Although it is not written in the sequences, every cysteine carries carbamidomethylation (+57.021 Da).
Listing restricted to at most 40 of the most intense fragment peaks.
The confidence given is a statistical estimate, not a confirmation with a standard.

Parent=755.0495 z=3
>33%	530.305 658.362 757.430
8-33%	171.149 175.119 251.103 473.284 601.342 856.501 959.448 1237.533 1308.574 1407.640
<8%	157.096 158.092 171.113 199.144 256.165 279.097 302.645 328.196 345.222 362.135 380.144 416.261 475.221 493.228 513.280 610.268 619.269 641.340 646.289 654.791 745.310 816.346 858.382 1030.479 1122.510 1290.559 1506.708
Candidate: DYTIIDHTYDAVVVGAGGAGLR (0.99)
Elemental formula: C100H155N27O33
Monoisotopic mass: 2262.1281 Da
Precursor error: -0.6 ppm
Explained intensity: 95%
Measured neutral mass: 2262.127 Da
Labelled peaks: 157.096 -> VG internal; 158.092 -> y1-NH3+; 171.113 -> AV internal; 171.149 -> VV-CO internal; 175.119 -> y1+; 199.144 -> VV internal; 251.103 -> a2+; 256.165 -> VVG internal; 279.097 -> b2+; 328.196 -> y3-NH3+; 345.222 -> y3+; 362.135 -> b3-H2O+; 380.144 -> b3+; 416.261 -> y4+; 473.284 -> y5+; 475.221 -> b4-H2O+; 493.228 -> b4+; 513.280 -> y6-NH3+; 530.305 -> y6+; 601.342 -> y7+; 610.268 -> b10-H2O++; 619.269 -> b10++; 641.340 -> y8-NH3+; 654.791 -> b11++; 658.362 -> y8+; 757.430 -> y9+; 856.501 -> y10+; 959.448 -> b8+; 1122.510 -> b9+; 1237.533 -> b10+; 1290.559 -> b11-H2O+; 1308.574 -> b11+; 1407.640 -> b12+; 1506.708 -> b13+

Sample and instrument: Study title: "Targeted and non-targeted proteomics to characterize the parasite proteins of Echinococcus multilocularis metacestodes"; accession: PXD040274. Sampled organism(s): Echinococcus multilocularis. Recorded for this sample: material: metacestode vesicle tissue; method: nanoLC C18, Q Exactive, data-dependent label-free. Cleaved with trypsin. Fragmented using HCD.